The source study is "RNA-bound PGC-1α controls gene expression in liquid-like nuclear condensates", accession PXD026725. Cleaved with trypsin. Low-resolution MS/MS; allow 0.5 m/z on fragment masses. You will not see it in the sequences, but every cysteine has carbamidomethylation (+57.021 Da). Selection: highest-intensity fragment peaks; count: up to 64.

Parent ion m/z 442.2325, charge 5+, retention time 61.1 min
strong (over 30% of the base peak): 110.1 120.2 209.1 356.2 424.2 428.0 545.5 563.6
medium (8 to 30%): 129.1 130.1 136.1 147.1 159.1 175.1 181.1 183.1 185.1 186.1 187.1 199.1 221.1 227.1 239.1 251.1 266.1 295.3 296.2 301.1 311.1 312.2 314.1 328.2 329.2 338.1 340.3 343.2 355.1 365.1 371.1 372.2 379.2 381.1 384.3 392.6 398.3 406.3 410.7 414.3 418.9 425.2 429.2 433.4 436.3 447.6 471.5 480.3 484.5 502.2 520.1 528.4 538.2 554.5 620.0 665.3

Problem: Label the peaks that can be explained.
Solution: y1 +R 175.1; y7++ 428.0; y10++ +SAL 563.6; y11++ +L 620.0; b2 +GA 129.1; b3 +H 266.1; b4 +L 379.2; b5 +T 480.3; immonium H 110.1

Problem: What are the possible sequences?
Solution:
#1 GAHLTTQEMLSALASHIRDR	confident, 99%

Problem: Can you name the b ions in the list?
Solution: b2, b3, b4 and b5.

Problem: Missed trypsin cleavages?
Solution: Yes, 1: after R18.